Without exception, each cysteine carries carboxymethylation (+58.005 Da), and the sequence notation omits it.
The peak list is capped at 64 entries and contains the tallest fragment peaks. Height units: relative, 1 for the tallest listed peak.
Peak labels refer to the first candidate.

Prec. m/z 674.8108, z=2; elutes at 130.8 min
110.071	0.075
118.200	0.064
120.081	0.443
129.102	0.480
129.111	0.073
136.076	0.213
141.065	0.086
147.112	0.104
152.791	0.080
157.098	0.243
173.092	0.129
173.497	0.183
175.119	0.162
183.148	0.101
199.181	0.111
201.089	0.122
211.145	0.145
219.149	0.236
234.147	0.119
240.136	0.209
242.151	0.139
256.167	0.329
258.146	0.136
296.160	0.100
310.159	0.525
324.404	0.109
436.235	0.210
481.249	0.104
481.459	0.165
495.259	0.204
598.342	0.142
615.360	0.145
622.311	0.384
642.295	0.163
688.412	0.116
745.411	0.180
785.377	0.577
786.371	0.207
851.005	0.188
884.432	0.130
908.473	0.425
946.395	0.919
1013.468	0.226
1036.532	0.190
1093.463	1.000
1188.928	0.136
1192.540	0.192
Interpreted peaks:
175.119: y1 +R
436.235: y3 +FN
622.311: y4 +W
785.377: y5 +Y
946.395: y6 +C
1093.463: y7 +F
1192.540: y8 +V
157.098: b2 +GV
256.167: b3 +V
129.102: a2
120.081: Imm-F
136.076: Imm-Y
Assignment: GVVFCYWFNR
Est. probability: 99%
Next best: none
Elemental formula: C65H85N15O15S
Monoisotopic mass: 1347.6070 Da
Precursor mass error: +0.0 ppm
Matched intensity: 48%
Cleavages seen: 7 of 9
Protein's organism: Homo sapiens
Precursor neutral mass: 1347.607 Da

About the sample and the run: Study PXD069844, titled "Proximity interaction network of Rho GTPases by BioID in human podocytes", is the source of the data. The material is from Homo sapiens. Sample conditions: material: immortalized podocytes, streptavidin pulldown; treatment: BioID bait Cdc42; genotype: wild type. Digest: trypsin. What were the spectra measured on? Orbitrap Fusion.